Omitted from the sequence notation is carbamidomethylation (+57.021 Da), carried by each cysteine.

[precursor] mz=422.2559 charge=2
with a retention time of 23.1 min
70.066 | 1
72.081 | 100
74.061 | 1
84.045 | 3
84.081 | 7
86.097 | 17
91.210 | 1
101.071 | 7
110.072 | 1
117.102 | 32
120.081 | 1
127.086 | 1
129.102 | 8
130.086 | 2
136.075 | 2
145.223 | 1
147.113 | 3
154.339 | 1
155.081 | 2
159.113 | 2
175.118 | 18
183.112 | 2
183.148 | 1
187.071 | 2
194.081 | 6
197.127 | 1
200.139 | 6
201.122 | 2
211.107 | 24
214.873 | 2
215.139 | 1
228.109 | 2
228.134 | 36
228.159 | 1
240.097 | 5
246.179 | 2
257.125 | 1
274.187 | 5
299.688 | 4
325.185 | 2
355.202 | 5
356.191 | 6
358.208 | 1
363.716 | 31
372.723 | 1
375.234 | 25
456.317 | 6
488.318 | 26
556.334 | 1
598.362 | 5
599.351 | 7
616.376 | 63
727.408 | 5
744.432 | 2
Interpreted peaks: 72.081 immonium V | 74.061 immonium T | 84.045 immonium Q-17 | 86.097 immonium L/I | 101.071 immonium Q | 175.118 y1 | 183.112 int(TV-18) | 197.127 int(IT-18) | 200.139 a2 | 201.122 int(TV) | 211.107 b2-17 | 215.139 int(IT) | 228.134 b2 | 257.125 int(QQ) | 274.187 y2 | 299.688 y5-18^2 | 356.191 b3 | 358.208 y3-17 | 363.716 y6-18^2 | 372.723 y6^2 | 375.234 y3 | 488.318 y4 | 598.362 y5-18 | 599.351 y5-17 | 616.376 y5 | 727.408 y6-17 | 744.432 y6
Peptide: VQQITVR - 99%
Modifications: none; Theoretical neutral mass: 842.4974 Da; Error: -0.2 ppm; Matched intensity: 80%; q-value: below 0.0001; Observed mass: 842.497 Da; Order taken from the database: none

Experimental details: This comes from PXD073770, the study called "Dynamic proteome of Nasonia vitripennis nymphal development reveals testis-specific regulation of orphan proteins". The sample was obtained from Nasonia vitripennis. Protein cleavage by trypsin. The instrument in this experiment was Q Exactive HF.